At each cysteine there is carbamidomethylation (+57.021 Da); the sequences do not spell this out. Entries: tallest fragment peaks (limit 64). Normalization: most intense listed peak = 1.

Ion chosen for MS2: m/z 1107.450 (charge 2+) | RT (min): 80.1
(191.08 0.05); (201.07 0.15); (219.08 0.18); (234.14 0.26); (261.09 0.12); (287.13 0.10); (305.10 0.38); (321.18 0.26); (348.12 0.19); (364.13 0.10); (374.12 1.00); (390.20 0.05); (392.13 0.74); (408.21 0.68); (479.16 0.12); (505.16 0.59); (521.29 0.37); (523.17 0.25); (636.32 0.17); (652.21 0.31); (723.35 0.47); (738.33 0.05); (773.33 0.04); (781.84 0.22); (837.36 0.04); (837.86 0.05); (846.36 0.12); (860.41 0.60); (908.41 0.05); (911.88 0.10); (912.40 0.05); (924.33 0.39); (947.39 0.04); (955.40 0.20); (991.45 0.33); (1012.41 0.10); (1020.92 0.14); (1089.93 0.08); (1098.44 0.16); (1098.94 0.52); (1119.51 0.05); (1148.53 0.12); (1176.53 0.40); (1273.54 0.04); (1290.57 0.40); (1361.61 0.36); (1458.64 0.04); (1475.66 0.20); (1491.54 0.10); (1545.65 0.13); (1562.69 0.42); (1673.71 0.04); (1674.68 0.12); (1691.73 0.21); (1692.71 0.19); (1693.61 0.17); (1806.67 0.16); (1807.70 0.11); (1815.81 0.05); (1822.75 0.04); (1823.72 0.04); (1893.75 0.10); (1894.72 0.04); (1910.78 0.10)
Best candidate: (ac)-MMSMESNANGQMHSDISSSK (99%)
Chemical formula: C85H140N26O35S4 | Share of listed intensity explained: 93% | Bond coverage: 18 of 19 | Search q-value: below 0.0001 | Organism: Nematostella vectensis | Precursor neutral mass: 2212.885 Da | Order not fixed by the main ion series: S19-K20
Annotated peaks: 374.12: b3-18 | 392.13: b3 | 408.21: y4 | 860.41: y8 | 505.16: b4-18 | 1098.94: precursor-17(2+) | 723.35: y7 | 1562.69: y15 | 1290.57: y12 | 1176.53: y11 | 924.33: b8 | 305.10: b2 | 521.29: y5 | 1361.61: y13 | 991.45: y9 | 652.21: b5 | 321.18: y3 | 234.14: y2 | 523.17: b4 | 781.84: y15(2+) | 1691.73: y16 | 1475.66: y14 | 955.40: y18(2+) | 348.12: int SME | 219.08: int MS | 1693.61: b15 | 636.32: y6 | 1098.44: precursor-18(2+) | 1806.67: b16 | 201.07: int MS-18 | 1020.92: y19(2+) | 1545.65: y15-17 | 479.16: int MSME | 261.09: int ME | 1674.68: y16-17 | 846.36: y16(2+) | 1012.41: y19-17(2+) | 364.13: a3 | 1893.75: b17 | 911.88: y17(2+) | 1491.54: b13 | 191.08: int MS-28 | 738.33: y14(2+) | 390.20: y4-18 | 837.86: y16-17(2+) | 1119.51: y10 | 1458.64: y14-17 | 1673.71: y16-18 | 1273.54: y12-17 | 773.33: y15-17(2+) | 1822.75: y17 | 837.36: y16-18(2+)

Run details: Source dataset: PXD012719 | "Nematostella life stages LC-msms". Organism(s): Nematostella vectensis. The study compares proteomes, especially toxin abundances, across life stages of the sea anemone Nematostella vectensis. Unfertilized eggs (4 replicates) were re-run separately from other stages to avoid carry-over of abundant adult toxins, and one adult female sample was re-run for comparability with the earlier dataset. The protease used was trypsin. The spectra come from Q Exactive, and fragmentation was by HCD.